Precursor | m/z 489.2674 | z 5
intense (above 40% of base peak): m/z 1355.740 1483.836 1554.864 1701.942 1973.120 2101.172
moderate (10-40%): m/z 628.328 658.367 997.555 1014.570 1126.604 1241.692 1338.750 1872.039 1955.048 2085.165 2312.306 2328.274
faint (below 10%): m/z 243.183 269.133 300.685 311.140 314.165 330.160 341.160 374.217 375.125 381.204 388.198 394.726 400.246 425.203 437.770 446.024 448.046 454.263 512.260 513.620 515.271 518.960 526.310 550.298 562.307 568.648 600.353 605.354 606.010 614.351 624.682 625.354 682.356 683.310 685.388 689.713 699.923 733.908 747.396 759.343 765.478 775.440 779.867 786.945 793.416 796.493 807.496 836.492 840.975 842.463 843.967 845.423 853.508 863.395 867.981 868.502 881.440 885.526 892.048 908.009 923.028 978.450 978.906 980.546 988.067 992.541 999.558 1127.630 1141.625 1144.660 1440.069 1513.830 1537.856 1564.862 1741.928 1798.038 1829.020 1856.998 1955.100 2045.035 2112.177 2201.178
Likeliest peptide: (ac)-ADIKTGIFAKNVQKRLNRAQE
Confidence: 99%
Other contenders: none in contention
PTMs: acetylation on the N-terminus
Monoisotopic mass: 2441.3503 Da
Matched intensity: 52%
Cleavages seen: 10 of 20
Residues whose order the peaks leave open: A1-I3, V12-Q13, K14-E21
Peak labels: 1355.740 = y11; 1483.836 = y12; 1701.942 = y14; 1554.864 = y13; 2101.172 = y18; 1241.692 = y10; 1872.039 = y16; 997.555 = y8-NH3; 1014.570 = y8; 628.328 = b6; 658.367 = y17+++; 1537.856 = y13-NH3; 624.682 = y16+++; 400.246 = IKTG internal; 518.960 = y13+++; 733.908 = y12-NH3++; 908.009 = y15++; 1955.100 = y17-H2O; 314.165 = a3; 842.463 = y14-H2O++

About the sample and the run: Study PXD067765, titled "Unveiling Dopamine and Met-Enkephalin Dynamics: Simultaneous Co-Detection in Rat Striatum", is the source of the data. This one is from Rattus norvegicus. The sample: material: striatal slice releasate; extract: C18 microbead capture. Peptides analyzed as is, no protease digest. Instrument: timsTOF Pro 2.